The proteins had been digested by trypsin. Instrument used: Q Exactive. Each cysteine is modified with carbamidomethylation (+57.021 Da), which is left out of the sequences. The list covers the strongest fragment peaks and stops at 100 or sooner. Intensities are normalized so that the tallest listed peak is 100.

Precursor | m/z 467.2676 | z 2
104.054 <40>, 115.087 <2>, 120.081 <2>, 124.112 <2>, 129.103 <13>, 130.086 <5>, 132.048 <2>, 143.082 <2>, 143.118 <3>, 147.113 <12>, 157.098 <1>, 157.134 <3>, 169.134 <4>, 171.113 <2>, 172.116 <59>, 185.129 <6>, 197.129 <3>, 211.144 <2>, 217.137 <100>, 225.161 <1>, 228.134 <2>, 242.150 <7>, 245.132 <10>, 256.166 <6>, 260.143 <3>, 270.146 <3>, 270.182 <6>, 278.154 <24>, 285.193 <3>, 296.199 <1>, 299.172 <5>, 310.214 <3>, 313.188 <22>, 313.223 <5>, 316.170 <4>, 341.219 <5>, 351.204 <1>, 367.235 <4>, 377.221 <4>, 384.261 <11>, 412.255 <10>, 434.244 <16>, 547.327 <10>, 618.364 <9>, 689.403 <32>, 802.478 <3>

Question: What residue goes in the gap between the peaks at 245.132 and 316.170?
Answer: The two peaks differ by 71.038; this matches alanine (A), residue mass 71.037.

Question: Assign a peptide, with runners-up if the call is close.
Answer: MIAALGVMK (almost certain, 99%)

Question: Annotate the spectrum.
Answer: imm(M) 104.054 | int AA-CO 115.087 | y1-H2O 129.103 | y1-NH3 130.086 | int AA 143.082 | int LG-CO 143.118 | y1 147.113 | int GV 157.098 | int IA-CO 157.134 | int LG 171.113 | int IA 185.129 | a2 217.137 | int ALG 242.150 | b2 245.132 | int IAA 256.166 | y2-H2O 260.143 | int LGV 270.182 | y2 278.154 | int AALG 313.188 | b3 316.170 | int ALGV 341.219 | y3 377.221 | y4 434.244 | y5 547.327 | y6 618.364 | y7 689.403